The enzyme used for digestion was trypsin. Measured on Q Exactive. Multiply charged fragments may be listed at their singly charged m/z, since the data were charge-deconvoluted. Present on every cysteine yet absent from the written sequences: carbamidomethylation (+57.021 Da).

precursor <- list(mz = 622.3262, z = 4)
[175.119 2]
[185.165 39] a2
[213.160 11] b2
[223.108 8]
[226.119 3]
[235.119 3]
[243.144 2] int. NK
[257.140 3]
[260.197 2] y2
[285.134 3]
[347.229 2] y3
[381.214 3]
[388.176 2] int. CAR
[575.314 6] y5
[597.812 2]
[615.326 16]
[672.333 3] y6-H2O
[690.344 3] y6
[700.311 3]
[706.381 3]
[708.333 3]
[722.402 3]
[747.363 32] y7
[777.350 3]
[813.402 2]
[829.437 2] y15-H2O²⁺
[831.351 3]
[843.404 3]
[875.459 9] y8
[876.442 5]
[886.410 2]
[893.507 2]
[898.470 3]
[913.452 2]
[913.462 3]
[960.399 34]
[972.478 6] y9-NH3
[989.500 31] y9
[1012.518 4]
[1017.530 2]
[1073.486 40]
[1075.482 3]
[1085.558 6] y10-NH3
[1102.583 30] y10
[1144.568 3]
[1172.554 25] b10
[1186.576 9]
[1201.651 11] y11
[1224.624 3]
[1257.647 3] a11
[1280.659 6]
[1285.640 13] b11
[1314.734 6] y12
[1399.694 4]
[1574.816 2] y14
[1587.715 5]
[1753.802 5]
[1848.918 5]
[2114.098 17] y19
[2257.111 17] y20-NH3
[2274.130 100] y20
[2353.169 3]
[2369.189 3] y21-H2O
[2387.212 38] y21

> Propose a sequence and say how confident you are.
1. VLCARPNTMELVINKGDNNSIK: almost certain, 99%

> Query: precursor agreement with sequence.
Error -1.0 ppm vs. calculated m/z 622.3268.